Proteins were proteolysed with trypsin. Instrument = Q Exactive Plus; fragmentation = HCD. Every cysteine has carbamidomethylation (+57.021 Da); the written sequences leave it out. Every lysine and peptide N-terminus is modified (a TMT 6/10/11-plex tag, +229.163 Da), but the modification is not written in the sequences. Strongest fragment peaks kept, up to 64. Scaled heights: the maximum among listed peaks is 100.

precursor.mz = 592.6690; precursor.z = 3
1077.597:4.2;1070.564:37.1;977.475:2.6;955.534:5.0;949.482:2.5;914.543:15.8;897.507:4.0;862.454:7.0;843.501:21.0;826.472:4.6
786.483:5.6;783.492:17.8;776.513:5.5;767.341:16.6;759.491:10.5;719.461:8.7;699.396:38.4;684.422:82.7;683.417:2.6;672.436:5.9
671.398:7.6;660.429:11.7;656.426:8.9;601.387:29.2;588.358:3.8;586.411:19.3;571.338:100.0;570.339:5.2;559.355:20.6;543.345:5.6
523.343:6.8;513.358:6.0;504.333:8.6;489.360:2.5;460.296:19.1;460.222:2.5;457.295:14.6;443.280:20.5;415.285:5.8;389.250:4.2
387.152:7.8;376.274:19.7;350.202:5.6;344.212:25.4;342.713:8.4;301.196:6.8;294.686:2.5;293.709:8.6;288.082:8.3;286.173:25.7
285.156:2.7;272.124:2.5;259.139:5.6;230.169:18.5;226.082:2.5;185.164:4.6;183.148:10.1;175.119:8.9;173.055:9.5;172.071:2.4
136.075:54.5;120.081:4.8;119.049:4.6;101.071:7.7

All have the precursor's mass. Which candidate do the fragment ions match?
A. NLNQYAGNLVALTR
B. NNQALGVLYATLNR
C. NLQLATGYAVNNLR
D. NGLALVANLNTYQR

Choice A (NLNQYAGNLVALTR). Compare the matched b and y ions: 13 for A, 2 for B, 3 for C and 2 for D.

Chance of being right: 99%
Peak annotations:
| m/z | ion |
|---|---|
| 175.12 | y1 |
| 389.25 | y3 |
| 559.36 | y5 |
| 672.44 | y6 |
| 786.48 | y7 |
| 843.50 | y8 |
| 914.54 | y9 |
| 1077.60 | y10 |
| 344.21 | b1 |
| 457.30 | b2 |
| 571.34 | b3 |
| 699.40 | b4 |
| 862.45 | b5 |
| 259.14 | y2-17 |
| 826.47 | y8-17 |
| 897.51 | y9-17 |
| 543.35 | a3 |
| 671.40 | a4 |
| 172.07 | int. GN |
| 285.16 | int. GNL |
| 286.17 | int. ALT |
| 101.07 | Imm-Q |
| 136.08 | Imm-Y |
| 230.17 | cleaved tag |